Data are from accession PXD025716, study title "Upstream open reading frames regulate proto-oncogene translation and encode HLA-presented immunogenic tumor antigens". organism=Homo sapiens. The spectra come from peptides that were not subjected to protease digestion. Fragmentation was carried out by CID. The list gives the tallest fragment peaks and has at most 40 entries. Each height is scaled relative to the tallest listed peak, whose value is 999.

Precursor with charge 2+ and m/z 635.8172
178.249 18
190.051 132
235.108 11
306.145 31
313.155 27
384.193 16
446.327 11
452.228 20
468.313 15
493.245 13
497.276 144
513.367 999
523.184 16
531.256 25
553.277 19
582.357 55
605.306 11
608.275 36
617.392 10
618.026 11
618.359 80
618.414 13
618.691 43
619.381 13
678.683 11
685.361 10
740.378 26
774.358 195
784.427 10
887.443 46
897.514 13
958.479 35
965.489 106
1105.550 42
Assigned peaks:
mz,ion
313.155,y2
384.193,y3
497.276,y4
740.378,y6
965.489,y8
235.108,b2
306.145,b3
531.256,b5
774.358,b7
887.443,b8
958.479,b9
1105.550,b10
Leading candidate: AYAPQGWIAFF - confident
Mods: none
Chemical formula: C65H83N13O14
Monoisotopic mass: 1269.6182 Da
Error: +1.3 ppm
Matched intensity: 31%
Backbone bonds with an ion: 7 of 10
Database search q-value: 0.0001
From protein: Ubiquitin carboxyl-terminal hydrolase 33 (USP33, Q8TEY7)
Position in protein: 536-546
Neutral mass: 1269.620 Da
Order taken from the database: A1-Y2, P4-Q5, G6-W7